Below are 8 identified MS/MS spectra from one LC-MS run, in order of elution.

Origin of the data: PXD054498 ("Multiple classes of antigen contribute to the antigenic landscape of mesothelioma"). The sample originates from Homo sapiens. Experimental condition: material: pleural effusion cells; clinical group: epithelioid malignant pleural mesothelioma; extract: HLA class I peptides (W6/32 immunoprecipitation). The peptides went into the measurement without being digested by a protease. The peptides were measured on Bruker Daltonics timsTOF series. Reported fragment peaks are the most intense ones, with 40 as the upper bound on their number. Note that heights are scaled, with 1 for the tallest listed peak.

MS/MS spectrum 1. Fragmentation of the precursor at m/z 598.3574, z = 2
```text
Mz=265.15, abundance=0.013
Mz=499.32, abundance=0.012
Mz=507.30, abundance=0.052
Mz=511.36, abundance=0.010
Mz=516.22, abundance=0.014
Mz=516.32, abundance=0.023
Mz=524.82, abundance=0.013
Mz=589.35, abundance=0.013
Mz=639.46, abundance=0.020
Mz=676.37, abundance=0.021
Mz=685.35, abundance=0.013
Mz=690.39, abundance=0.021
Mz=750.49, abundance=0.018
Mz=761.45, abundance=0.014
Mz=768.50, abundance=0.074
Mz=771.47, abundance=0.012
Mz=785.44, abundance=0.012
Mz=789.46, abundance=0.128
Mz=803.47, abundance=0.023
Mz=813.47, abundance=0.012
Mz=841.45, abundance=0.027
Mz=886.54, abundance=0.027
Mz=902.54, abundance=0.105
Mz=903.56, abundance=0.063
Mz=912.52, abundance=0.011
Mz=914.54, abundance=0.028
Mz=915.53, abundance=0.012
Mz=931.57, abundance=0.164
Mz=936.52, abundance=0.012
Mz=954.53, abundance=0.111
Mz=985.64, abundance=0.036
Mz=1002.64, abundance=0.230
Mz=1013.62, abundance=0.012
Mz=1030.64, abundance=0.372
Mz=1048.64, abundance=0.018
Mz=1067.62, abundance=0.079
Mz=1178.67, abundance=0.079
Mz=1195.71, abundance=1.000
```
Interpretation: KILRKEYVF [99%]
Formula: C58H94N14O13
Fragment annotation:
```text
Mz=265.15, abundance=0.013, assignment=y2
Mz=499.32, abundance=0.012, assignment=unassigned
Mz=507.30, abundance=0.052, assignment=b8-NH3^2
Mz=511.36, abundance=0.010, assignment=b4
Mz=516.22, abundance=0.014, assignment=unassigned
Mz=516.32, abundance=0.023, assignment=unassigned
Mz=524.82, abundance=0.013, assignment=unassigned
Mz=589.35, abundance=0.013, assignment=p-H2O^2
Mz=639.46, abundance=0.020, assignment=b5
Mz=676.37, abundance=0.021, assignment=unassigned
Mz=685.35, abundance=0.013, assignment=y5
Mz=690.39, abundance=0.021, assignment=unassigned
Mz=750.49, abundance=0.018, assignment=b6-H2O
Mz=761.45, abundance=0.014, assignment=unassigned
Mz=768.50, abundance=0.074, assignment=b6
Mz=771.47, abundance=0.012, assignment=unassigned
Mz=785.44, abundance=0.012, assignment=unassigned
Mz=789.46, abundance=0.128, assignment=unassigned
Mz=803.47, abundance=0.023, assignment=unassigned
Mz=813.47, abundance=0.012, assignment=unassigned
Mz=841.45, abundance=0.027, assignment=y6
Mz=886.54, abundance=0.027, assignment=unassigned
Mz=902.54, abundance=0.105, assignment=unassigned
Mz=903.56, abundance=0.063, assignment=a7
Mz=912.52, abundance=0.011, assignment=unassigned
Mz=914.54, abundance=0.028, assignment=b7-NH3
Mz=915.53, abundance=0.012, assignment=b7-NH3 M+1
Mz=931.57, abundance=0.164, assignment=b7
Mz=936.52, abundance=0.012, assignment=y7-H2O
Mz=954.53, abundance=0.111, assignment=y7
Mz=985.64, abundance=0.036, assignment=unassigned
Mz=1002.64, abundance=0.230, assignment=a8
Mz=1013.62, abundance=0.012, assignment=b8-NH3
Mz=1030.64, abundance=0.372, assignment=b8
Mz=1048.64, abundance=0.018, assignment=unassigned
Mz=1067.62, abundance=0.079, assignment=y8
Mz=1178.67, abundance=0.079, assignment=unassigned
Mz=1195.71, abundance=1.000, assignment=p
```

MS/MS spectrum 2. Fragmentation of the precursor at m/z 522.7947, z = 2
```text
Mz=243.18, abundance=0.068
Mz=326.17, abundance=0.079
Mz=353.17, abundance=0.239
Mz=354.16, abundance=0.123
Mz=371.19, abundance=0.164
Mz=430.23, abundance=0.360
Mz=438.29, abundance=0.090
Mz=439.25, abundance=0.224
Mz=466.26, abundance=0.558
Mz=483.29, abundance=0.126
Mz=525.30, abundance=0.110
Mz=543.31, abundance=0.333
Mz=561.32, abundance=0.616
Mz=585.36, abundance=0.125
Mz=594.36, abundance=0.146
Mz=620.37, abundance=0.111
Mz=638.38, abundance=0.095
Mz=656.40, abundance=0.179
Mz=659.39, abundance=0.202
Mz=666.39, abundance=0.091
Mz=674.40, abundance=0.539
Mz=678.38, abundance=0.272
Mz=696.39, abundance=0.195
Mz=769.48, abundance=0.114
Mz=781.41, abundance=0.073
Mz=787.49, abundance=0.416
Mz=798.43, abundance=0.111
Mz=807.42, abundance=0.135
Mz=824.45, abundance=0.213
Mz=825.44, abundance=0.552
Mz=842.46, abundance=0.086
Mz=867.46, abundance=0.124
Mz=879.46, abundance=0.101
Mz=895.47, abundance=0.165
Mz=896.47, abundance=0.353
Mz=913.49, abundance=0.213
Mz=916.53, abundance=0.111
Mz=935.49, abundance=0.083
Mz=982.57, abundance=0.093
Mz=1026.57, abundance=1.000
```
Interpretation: QELLKTEAL [99%]
Formula: C46H81N11O16
Fragment annotation:
```text
Mz=243.18, abundance=0.068, assignment=unassigned
Mz=326.17, abundance=0.079, assignment=unassigned
Mz=353.17, abundance=0.239, assignment=b3-H2O
Mz=354.16, abundance=0.123, assignment=b3-NH3
Mz=371.19, abundance=0.164, assignment=b3
Mz=430.23, abundance=0.360, assignment=int. KTEA
Mz=438.29, abundance=0.090, assignment=unassigned
Mz=439.25, abundance=0.224, assignment=unassigned
Mz=466.26, abundance=0.558, assignment=b4-H2O
Mz=483.29, abundance=0.126, assignment=unassigned
Mz=525.30, abundance=0.110, assignment=unassigned
Mz=543.31, abundance=0.333, assignment=y5-H2O
Mz=561.32, abundance=0.616, assignment=y5
Mz=585.36, abundance=0.125, assignment=unassigned
Mz=594.36, abundance=0.146, assignment=b5-H2O
Mz=620.37, abundance=0.111, assignment=unassigned
Mz=638.38, abundance=0.095, assignment=unassigned
Mz=656.40, abundance=0.179, assignment=y6-H2O
Mz=659.39, abundance=0.202, assignment=unassigned
Mz=666.39, abundance=0.091, assignment=unassigned
Mz=674.40, abundance=0.539, assignment=y6
Mz=678.38, abundance=0.272, assignment=unassigned
Mz=696.39, abundance=0.195, assignment=b6-NH3
Mz=769.48, abundance=0.114, assignment=y7-H2O
Mz=781.41, abundance=0.073, assignment=unassigned
Mz=787.49, abundance=0.416, assignment=y7
Mz=798.43, abundance=0.111, assignment=unassigned
Mz=807.42, abundance=0.135, assignment=unassigned
Mz=824.45, abundance=0.213, assignment=b7-H2O
Mz=825.44, abundance=0.552, assignment=b7-NH3
Mz=842.46, abundance=0.086, assignment=b7
Mz=867.46, abundance=0.124, assignment=unassigned
Mz=879.46, abundance=0.101, assignment=unassigned
Mz=895.47, abundance=0.165, assignment=unassigned
Mz=896.47, abundance=0.353, assignment=b8-NH3
Mz=913.49, abundance=0.213, assignment=b8
Mz=916.53, abundance=0.111, assignment=y8
Mz=935.49, abundance=0.083, assignment=unassigned
Mz=982.57, abundance=0.093, assignment=unassigned
Mz=1026.57, abundance=1.000, assignment=unassigned
```

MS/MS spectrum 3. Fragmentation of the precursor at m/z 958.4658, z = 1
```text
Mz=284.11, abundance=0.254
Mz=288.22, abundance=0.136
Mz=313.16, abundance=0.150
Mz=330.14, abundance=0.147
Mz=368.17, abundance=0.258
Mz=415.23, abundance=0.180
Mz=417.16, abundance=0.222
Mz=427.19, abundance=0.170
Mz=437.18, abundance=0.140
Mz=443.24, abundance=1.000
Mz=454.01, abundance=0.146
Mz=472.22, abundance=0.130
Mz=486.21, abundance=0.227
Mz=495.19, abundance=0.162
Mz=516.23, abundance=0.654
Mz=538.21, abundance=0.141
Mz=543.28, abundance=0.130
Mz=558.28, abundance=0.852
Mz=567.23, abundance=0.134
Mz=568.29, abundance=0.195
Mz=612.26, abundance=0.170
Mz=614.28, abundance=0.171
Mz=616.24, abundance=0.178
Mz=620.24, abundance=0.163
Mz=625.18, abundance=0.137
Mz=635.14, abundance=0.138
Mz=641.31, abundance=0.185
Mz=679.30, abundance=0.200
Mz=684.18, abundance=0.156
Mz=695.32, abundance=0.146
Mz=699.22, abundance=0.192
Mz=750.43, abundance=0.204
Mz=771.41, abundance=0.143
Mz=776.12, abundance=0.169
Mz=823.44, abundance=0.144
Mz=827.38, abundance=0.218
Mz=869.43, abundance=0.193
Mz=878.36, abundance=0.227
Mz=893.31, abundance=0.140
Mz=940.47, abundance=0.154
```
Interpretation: TEAVDPVDL [90%]
Formula: C41H67N9O17
Fragment annotation:
```text
Mz=284.11, abundance=0.254, assignment=unassigned
Mz=288.22, abundance=0.136, assignment=unassigned
Mz=313.16, abundance=0.150, assignment=unassigned
Mz=330.14, abundance=0.147, assignment=unassigned
Mz=368.17, abundance=0.258, assignment=unassigned
Mz=415.23, abundance=0.180, assignment=unassigned
Mz=417.16, abundance=0.222, assignment=unassigned
Mz=427.19, abundance=0.170, assignment=int. DPVD
Mz=437.18, abundance=0.140, assignment=unassigned
Mz=443.24, abundance=1.000, assignment=y4
Mz=454.01, abundance=0.146, assignment=unassigned
Mz=472.22, abundance=0.130, assignment=unassigned
Mz=486.21, abundance=0.227, assignment=unassigned
Mz=495.19, abundance=0.162, assignment=unassigned
Mz=516.23, abundance=0.654, assignment=b5
Mz=538.21, abundance=0.141, assignment=unassigned
Mz=543.28, abundance=0.130, assignment=unassigned
Mz=558.28, abundance=0.852, assignment=y5
Mz=567.23, abundance=0.134, assignment=unassigned
Mz=568.29, abundance=0.195, assignment=unassigned
Mz=612.26, abundance=0.170, assignment=unassigned
Mz=614.28, abundance=0.171, assignment=unassigned
Mz=616.24, abundance=0.178, assignment=unassigned
Mz=620.24, abundance=0.163, assignment=unassigned
Mz=625.18, abundance=0.137, assignment=unassigned
Mz=635.14, abundance=0.138, assignment=unassigned
Mz=641.31, abundance=0.185, assignment=unassigned
Mz=679.30, abundance=0.200, assignment=unassigned
Mz=684.18, abundance=0.156, assignment=unassigned
Mz=695.32, abundance=0.146, assignment=unassigned
Mz=699.22, abundance=0.192, assignment=unassigned
Mz=750.43, abundance=0.204, assignment=unassigned
Mz=771.41, abundance=0.143, assignment=unassigned
Mz=776.12, abundance=0.169, assignment=unassigned
Mz=823.44, abundance=0.144, assignment=unassigned
Mz=827.38, abundance=0.218, assignment=b8
Mz=869.43, abundance=0.193, assignment=unassigned
Mz=878.36, abundance=0.227, assignment=unassigned
Mz=893.31, abundance=0.140, assignment=unassigned
Mz=940.47, abundance=0.154, assignment=p-H2O
```

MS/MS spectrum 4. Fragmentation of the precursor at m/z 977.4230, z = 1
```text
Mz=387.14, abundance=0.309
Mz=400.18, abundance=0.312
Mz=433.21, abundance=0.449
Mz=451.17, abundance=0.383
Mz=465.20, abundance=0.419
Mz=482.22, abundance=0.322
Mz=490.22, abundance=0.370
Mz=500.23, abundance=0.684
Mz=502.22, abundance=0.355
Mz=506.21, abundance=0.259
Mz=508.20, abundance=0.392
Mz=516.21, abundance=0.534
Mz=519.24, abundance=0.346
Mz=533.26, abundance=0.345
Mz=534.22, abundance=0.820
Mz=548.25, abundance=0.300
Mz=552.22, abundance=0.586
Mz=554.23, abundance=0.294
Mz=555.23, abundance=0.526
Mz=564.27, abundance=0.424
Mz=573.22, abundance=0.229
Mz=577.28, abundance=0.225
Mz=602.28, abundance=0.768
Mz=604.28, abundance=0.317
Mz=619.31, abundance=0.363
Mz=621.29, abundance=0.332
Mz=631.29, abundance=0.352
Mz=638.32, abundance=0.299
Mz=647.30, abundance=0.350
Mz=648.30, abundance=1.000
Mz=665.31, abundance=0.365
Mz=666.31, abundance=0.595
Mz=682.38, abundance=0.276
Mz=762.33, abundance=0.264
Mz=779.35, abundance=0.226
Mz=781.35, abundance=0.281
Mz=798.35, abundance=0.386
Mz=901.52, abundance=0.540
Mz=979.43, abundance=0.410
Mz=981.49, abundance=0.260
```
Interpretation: FTDTSLMY [90%]
Formula: C44H64N8O15S
Fragment annotation:
```text
Mz=387.14, abundance=0.309, assignment=unassigned
Mz=400.18, abundance=0.312, assignment=unassigned
Mz=433.21, abundance=0.449, assignment=unassigned
Mz=451.17, abundance=0.383, assignment=unassigned
Mz=465.20, abundance=0.419, assignment=b4
Mz=482.22, abundance=0.322, assignment=unassigned
Mz=490.22, abundance=0.370, assignment=unassigned
Mz=500.23, abundance=0.684, assignment=unassigned
Mz=502.22, abundance=0.355, assignment=unassigned
Mz=506.21, abundance=0.259, assignment=unassigned
Mz=508.20, abundance=0.392, assignment=unassigned
Mz=516.21, abundance=0.534, assignment=unassigned
Mz=519.24, abundance=0.346, assignment=unassigned
Mz=533.26, abundance=0.345, assignment=unassigned
Mz=534.22, abundance=0.820, assignment=b5-H2O
Mz=548.25, abundance=0.300, assignment=unassigned
Mz=552.22, abundance=0.586, assignment=b5
Mz=554.23, abundance=0.294, assignment=unassigned
Mz=555.23, abundance=0.526, assignment=unassigned
Mz=564.27, abundance=0.424, assignment=unassigned
Mz=573.22, abundance=0.229, assignment=unassigned
Mz=577.28, abundance=0.225, assignment=unassigned
Mz=602.28, abundance=0.768, assignment=unassigned
Mz=604.28, abundance=0.317, assignment=unassigned
Mz=619.31, abundance=0.363, assignment=unassigned
Mz=621.29, abundance=0.332, assignment=unassigned
Mz=631.29, abundance=0.352, assignment=unassigned
Mz=638.32, abundance=0.299, assignment=unassigned
Mz=647.30, abundance=0.350, assignment=b6-H2O
Mz=648.30, abundance=1.000, assignment=unassigned
Mz=665.31, abundance=0.365, assignment=b6
Mz=666.31, abundance=0.595, assignment=unassigned
Mz=682.38, abundance=0.276, assignment=unassigned
Mz=762.33, abundance=0.264, assignment=unassigned
Mz=779.35, abundance=0.226, assignment=unassigned
Mz=781.35, abundance=0.281, assignment=unassigned
Mz=798.35, abundance=0.386, assignment=unassigned
Mz=901.52, abundance=0.540, assignment=unassigned
Mz=979.43, abundance=0.410, assignment=unassigned
Mz=981.49, abundance=0.260, assignment=unassigned
```

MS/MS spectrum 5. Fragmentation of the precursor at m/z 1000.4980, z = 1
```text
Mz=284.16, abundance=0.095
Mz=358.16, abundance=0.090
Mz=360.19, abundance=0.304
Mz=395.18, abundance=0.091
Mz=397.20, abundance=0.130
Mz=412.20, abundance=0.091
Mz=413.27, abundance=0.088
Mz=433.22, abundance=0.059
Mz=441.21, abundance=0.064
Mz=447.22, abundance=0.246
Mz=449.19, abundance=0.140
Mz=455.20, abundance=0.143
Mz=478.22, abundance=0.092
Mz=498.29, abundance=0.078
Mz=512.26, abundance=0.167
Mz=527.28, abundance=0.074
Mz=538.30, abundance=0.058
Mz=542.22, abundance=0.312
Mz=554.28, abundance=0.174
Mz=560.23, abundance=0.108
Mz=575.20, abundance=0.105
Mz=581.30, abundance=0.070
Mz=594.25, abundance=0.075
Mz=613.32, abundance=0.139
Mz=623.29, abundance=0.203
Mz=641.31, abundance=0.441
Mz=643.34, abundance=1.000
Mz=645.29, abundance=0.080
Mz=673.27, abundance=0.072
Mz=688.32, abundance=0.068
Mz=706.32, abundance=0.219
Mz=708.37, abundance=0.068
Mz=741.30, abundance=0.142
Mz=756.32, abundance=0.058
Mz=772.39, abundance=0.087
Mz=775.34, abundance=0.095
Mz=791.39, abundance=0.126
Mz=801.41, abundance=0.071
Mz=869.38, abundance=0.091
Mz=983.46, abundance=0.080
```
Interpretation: VEEPVSPML [99%]
Formula: C44H73N9O15S
Fragment annotation:
```text
Mz=284.16, abundance=0.095, assignment=int. PVS
Mz=358.16, abundance=0.090, assignment=b3
Mz=360.19, abundance=0.304, assignment=y3
Mz=395.18, abundance=0.091, assignment=unassigned
Mz=397.20, abundance=0.130, assignment=unassigned
Mz=412.20, abundance=0.091, assignment=unassigned
Mz=413.27, abundance=0.088, assignment=unassigned
Mz=433.22, abundance=0.059, assignment=unassigned
Mz=441.21, abundance=0.064, assignment=unassigned
Mz=447.22, abundance=0.246, assignment=y4
Mz=449.19, abundance=0.140, assignment=unassigned
Mz=455.20, abundance=0.143, assignment=b4
Mz=478.22, abundance=0.092, assignment=unassigned
Mz=498.29, abundance=0.078, assignment=unassigned
Mz=512.26, abundance=0.167, assignment=unassigned
Mz=527.28, abundance=0.074, assignment=unassigned
Mz=538.30, abundance=0.058, assignment=unassigned
Mz=542.22, abundance=0.312, assignment=unassigned
Mz=554.28, abundance=0.174, assignment=b5
Mz=560.23, abundance=0.108, assignment=unassigned
Mz=575.20, abundance=0.105, assignment=unassigned
Mz=581.30, abundance=0.070, assignment=unassigned
Mz=594.25, abundance=0.075, assignment=unassigned
Mz=613.32, abundance=0.139, assignment=a6
Mz=623.29, abundance=0.203, assignment=b6-H2O
Mz=641.31, abundance=0.441, assignment=b6
Mz=643.34, abundance=1.000, assignment=y6
Mz=645.29, abundance=0.080, assignment=unassigned
Mz=673.27, abundance=0.072, assignment=unassigned
Mz=688.32, abundance=0.068, assignment=unassigned
Mz=706.32, abundance=0.219, assignment=unassigned
Mz=708.37, abundance=0.068, assignment=unassigned
Mz=741.30, abundance=0.142, assignment=unassigned
Mz=756.32, abundance=0.058, assignment=unassigned
Mz=772.39, abundance=0.087, assignment=y7
Mz=775.34, abundance=0.095, assignment=unassigned
Mz=791.39, abundance=0.126, assignment=unassigned
Mz=801.41, abundance=0.071, assignment=unassigned
Mz=869.38, abundance=0.091, assignment=b8
Mz=983.46, abundance=0.080, assignment=p-NH3
```

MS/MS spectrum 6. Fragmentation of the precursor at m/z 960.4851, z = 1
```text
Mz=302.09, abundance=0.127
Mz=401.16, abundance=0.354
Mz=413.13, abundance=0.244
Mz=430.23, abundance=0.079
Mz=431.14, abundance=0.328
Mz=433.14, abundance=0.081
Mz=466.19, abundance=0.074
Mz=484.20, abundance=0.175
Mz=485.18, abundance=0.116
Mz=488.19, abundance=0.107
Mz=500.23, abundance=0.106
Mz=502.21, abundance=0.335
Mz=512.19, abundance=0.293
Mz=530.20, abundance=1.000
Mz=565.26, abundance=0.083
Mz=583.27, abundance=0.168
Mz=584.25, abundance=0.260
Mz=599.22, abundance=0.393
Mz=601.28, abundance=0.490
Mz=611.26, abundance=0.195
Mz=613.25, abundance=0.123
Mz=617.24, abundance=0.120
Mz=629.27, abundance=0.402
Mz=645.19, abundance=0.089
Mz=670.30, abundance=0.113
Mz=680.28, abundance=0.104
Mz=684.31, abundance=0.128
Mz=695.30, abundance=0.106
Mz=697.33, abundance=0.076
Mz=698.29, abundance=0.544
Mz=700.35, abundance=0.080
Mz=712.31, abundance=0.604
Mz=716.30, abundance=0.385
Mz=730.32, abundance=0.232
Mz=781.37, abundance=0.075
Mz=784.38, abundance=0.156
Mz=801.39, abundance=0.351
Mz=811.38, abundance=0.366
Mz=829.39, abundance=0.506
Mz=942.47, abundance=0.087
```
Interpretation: VEGDEVSLL [95%] / DVADVESLL [5%]
Another sequence also explains some of the peaks.
Formula: C41H69N9O17
Fragment annotation for the leading candidate:
```text
Mz=302.09, abundance=0.127, assignment=int. EGD
Mz=401.16, abundance=0.354, assignment=b4
Mz=413.13, abundance=0.244, assignment=unassigned
Mz=430.23, abundance=0.079, assignment=unassigned
Mz=431.14, abundance=0.328, assignment=int. EGDE
Mz=433.14, abundance=0.081, assignment=unassigned
Mz=466.19, abundance=0.074, assignment=unassigned
Mz=484.20, abundance=0.175, assignment=unassigned
Mz=485.18, abundance=0.116, assignment=unassigned
Mz=488.19, abundance=0.107, assignment=unassigned
Mz=500.23, abundance=0.106, assignment=unassigned
Mz=502.21, abundance=0.335, assignment=a5
Mz=512.19, abundance=0.293, assignment=b5-H2O
Mz=530.20, abundance=1.000, assignment=b5
Mz=565.26, abundance=0.083, assignment=unassigned
Mz=583.27, abundance=0.168, assignment=unassigned
Mz=584.25, abundance=0.260, assignment=unassigned
Mz=599.22, abundance=0.393, assignment=unassigned
Mz=601.28, abundance=0.490, assignment=a6
Mz=611.26, abundance=0.195, assignment=b6-H2O
Mz=613.25, abundance=0.123, assignment=unassigned
Mz=617.24, abundance=0.120, assignment=unassigned
Mz=629.27, abundance=0.402, assignment=b6
Mz=645.19, abundance=0.089, assignment=unassigned
Mz=670.30, abundance=0.113, assignment=unassigned
Mz=680.28, abundance=0.104, assignment=unassigned
Mz=684.31, abundance=0.128, assignment=unassigned
Mz=695.30, abundance=0.106, assignment=unassigned
Mz=697.33, abundance=0.076, assignment=unassigned
Mz=698.29, abundance=0.544, assignment=b7-H2O
Mz=700.35, abundance=0.080, assignment=unassigned
Mz=712.31, abundance=0.604, assignment=unassigned
Mz=716.30, abundance=0.385, assignment=b7
Mz=730.32, abundance=0.232, assignment=unassigned
Mz=781.37, abundance=0.075, assignment=unassigned
Mz=784.38, abundance=0.156, assignment=unassigned
Mz=801.39, abundance=0.351, assignment=a8
Mz=811.38, abundance=0.366, assignment=b8-H2O
Mz=829.39, abundance=0.506, assignment=b8
Mz=942.47, abundance=0.087, assignment=p-H2O
```

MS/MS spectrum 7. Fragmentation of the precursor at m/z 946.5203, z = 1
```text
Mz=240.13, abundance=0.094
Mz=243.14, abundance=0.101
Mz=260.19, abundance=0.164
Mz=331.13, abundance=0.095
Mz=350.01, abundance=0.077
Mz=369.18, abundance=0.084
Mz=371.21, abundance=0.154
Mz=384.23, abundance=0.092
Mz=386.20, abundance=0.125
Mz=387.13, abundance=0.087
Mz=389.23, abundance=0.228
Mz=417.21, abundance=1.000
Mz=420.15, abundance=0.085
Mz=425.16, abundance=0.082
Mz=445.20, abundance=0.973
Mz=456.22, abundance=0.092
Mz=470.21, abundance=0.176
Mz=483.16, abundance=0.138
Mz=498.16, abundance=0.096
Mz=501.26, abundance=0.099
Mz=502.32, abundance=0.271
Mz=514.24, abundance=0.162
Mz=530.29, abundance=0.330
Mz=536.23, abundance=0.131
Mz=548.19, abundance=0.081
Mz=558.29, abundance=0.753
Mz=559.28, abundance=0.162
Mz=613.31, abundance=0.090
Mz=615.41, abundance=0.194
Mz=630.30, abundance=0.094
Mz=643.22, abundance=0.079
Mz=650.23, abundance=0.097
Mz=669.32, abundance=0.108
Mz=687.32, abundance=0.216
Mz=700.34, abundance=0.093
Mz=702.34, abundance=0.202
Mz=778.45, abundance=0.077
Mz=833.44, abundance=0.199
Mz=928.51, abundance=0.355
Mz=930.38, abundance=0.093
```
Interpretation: IEVCLEKL [99%]
Formula: C42H75N9O13S
Fragment annotation:
```text
Mz=240.13, abundance=0.094, assignment=unassigned
Mz=243.14, abundance=0.101, assignment=b2
Mz=260.19, abundance=0.164, assignment=y2
Mz=331.13, abundance=0.095, assignment=unassigned
Mz=350.01, abundance=0.077, assignment=unassigned
Mz=369.18, abundance=0.084, assignment=unassigned
Mz=371.21, abundance=0.154, assignment=unassigned
Mz=384.23, abundance=0.092, assignment=unassigned
Mz=386.20, abundance=0.125, assignment=unassigned
Mz=387.13, abundance=0.087, assignment=unassigned
Mz=389.23, abundance=0.228, assignment=y3
Mz=417.21, abundance=1.000, assignment=a4
Mz=420.15, abundance=0.085, assignment=unassigned
Mz=425.16, abundance=0.082, assignment=unassigned
Mz=445.20, abundance=0.973, assignment=b4
Mz=456.22, abundance=0.092, assignment=unassigned
Mz=470.21, abundance=0.176, assignment=unassigned
Mz=483.16, abundance=0.138, assignment=unassigned
Mz=498.16, abundance=0.096, assignment=unassigned
Mz=501.26, abundance=0.099, assignment=unassigned
Mz=502.32, abundance=0.271, assignment=y4
Mz=514.24, abundance=0.162, assignment=unassigned
Mz=530.29, abundance=0.330, assignment=a5
Mz=536.23, abundance=0.131, assignment=unassigned
Mz=548.19, abundance=0.081, assignment=unassigned
Mz=558.29, abundance=0.753, assignment=b5
Mz=559.28, abundance=0.162, assignment=unassigned
Mz=613.31, abundance=0.090, assignment=unassigned
Mz=615.41, abundance=0.194, assignment=unassigned
Mz=630.30, abundance=0.094, assignment=unassigned
Mz=643.22, abundance=0.079, assignment=unassigned
Mz=650.23, abundance=0.097, assignment=unassigned
Mz=669.32, abundance=0.108, assignment=b6-H2O
Mz=687.32, abundance=0.216, assignment=b6
Mz=700.34, abundance=0.093, assignment=unassigned
Mz=702.34, abundance=0.202, assignment=unassigned
Mz=778.45, abundance=0.077, assignment=unassigned
Mz=833.44, abundance=0.199, assignment=y7
Mz=928.51, abundance=0.355, assignment=p-H2O
Mz=930.38, abundance=0.093, assignment=unassigned
```

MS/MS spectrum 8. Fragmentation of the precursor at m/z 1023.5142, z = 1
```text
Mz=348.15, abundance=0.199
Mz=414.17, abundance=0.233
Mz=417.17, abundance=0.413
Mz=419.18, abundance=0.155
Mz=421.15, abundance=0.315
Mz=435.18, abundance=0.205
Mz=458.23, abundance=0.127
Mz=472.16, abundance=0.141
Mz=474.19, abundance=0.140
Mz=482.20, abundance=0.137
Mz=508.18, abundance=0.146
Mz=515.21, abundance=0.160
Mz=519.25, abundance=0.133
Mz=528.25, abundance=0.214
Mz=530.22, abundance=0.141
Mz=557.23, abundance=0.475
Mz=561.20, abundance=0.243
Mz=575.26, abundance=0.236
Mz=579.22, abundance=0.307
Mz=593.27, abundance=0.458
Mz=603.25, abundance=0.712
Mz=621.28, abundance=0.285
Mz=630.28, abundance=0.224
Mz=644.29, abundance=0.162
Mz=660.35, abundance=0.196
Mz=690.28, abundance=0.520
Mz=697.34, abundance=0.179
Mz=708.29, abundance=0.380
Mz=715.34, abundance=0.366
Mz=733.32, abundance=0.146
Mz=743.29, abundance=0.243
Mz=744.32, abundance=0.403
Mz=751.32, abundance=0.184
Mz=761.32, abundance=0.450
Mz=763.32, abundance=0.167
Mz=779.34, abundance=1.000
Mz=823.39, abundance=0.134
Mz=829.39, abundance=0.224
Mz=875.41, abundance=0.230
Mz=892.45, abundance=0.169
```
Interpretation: SLM(ox)SWSAIL [99%]
Formula: C46H74N10O14S
Fragment annotation:
```text
Mz=348.15, abundance=0.199, assignment=b3
Mz=414.17, abundance=0.233, assignment=unassigned
Mz=417.17, abundance=0.413, assignment=b4-H2O
Mz=419.18, abundance=0.155, assignment=unassigned
Mz=421.15, abundance=0.315, assignment=int. M(ox)SW
Mz=435.18, abundance=0.205, assignment=b4
Mz=458.23, abundance=0.127, assignment=int. WSAI
Mz=472.16, abundance=0.141, assignment=unassigned
Mz=474.19, abundance=0.140, assignment=unassigned
Mz=482.20, abundance=0.137, assignment=unassigned
Mz=508.18, abundance=0.146, assignment=int. M(ox)SWS
Mz=515.21, abundance=0.160, assignment=unassigned
Mz=519.25, abundance=0.133, assignment=unassigned
Mz=528.25, abundance=0.214, assignment=unassigned
Mz=530.22, abundance=0.141, assignment=unassigned
Mz=557.23, abundance=0.475, assignment=unassigned
Mz=561.20, abundance=0.243, assignment=unassigned
Mz=575.26, abundance=0.236, assignment=unassigned
Mz=579.22, abundance=0.307, assignment=unassigned
Mz=593.27, abundance=0.458, assignment=a5
Mz=603.25, abundance=0.712, assignment=b5-H2O
Mz=621.28, abundance=0.285, assignment=b5
Mz=630.28, abundance=0.224, assignment=unassigned
Mz=644.29, abundance=0.162, assignment=b6-CH4SO
Mz=660.35, abundance=0.196, assignment=unassigned
Mz=690.28, abundance=0.520, assignment=b6-H2O
Mz=697.34, abundance=0.179, assignment=unassigned
Mz=708.29, abundance=0.380, assignment=b6
Mz=715.34, abundance=0.366, assignment=b7-CH4SO
Mz=733.32, abundance=0.146, assignment=unassigned
Mz=743.29, abundance=0.243, assignment=unassigned
Mz=744.32, abundance=0.403, assignment=unassigned
Mz=751.32, abundance=0.184, assignment=unassigned
Mz=761.32, abundance=0.450, assignment=b7-H2O
Mz=763.32, abundance=0.167, assignment=unassigned
Mz=779.34, abundance=1.000, assignment=b7
Mz=823.39, abundance=0.134, assignment=y7
Mz=829.39, abundance=0.224, assignment=unassigned
Mz=875.41, abundance=0.230, assignment=unassigned
Mz=892.45, abundance=0.169, assignment=unassigned
```